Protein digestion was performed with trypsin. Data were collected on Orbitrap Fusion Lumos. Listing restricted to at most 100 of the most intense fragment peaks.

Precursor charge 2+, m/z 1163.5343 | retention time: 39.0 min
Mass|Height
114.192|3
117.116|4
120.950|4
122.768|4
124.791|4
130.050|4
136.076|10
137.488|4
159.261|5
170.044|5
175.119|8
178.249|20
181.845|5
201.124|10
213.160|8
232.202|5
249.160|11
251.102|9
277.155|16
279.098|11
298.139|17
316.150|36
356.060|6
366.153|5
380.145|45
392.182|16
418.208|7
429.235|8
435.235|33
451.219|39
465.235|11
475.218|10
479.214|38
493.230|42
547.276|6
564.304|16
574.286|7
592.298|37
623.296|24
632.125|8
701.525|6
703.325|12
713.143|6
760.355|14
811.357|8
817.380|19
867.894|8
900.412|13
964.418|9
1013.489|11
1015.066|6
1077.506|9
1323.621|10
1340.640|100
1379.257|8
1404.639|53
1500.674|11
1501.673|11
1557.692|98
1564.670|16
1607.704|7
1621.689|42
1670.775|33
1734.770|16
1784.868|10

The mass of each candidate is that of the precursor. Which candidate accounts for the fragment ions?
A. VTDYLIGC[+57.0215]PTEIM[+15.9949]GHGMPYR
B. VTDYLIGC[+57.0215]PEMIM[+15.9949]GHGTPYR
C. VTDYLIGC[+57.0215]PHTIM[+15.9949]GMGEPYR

A, peptide VTDYLIGC[+57.0215]PTEIM[+15.9949]GHGMPYR.

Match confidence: 0.99
Peak labels: 1340.640 [y12-CH4SO] | 1557.692 [y14-CH4SO] | 1404.639 [y12] | 380.145 [int. TDY] | 493.230 [int. TDYL] | 1621.689 [y14] | 451.219 [a4] | 479.214 [b4] | 592.298 [b5] | 316.150 [b3] | 435.235 [y3] | 1670.775 [y15-CH4SO] | 623.296 [y5] | 817.380 [y7] | 298.139 [b3-H2O] | 564.304 [a5] | 392.182 [int. DYL] | 1734.770 [y15] | 1564.670 [y13] | 760.355 [y6] | 900.412 [y8-CH4SO] | 1501.673 [y13-CH4SO isotope] | 1500.674 [y13-CH4SO] | 201.124 [b2] | 136.076 [imm. Y] | 1077.506 [y9] | 964.418 [y8] | 175.119 [y1] | 811.357 [y14 2+] | 867.894 [y15 2+] | 574.286 [b5-H2O] | 418.208 [y3-NH3]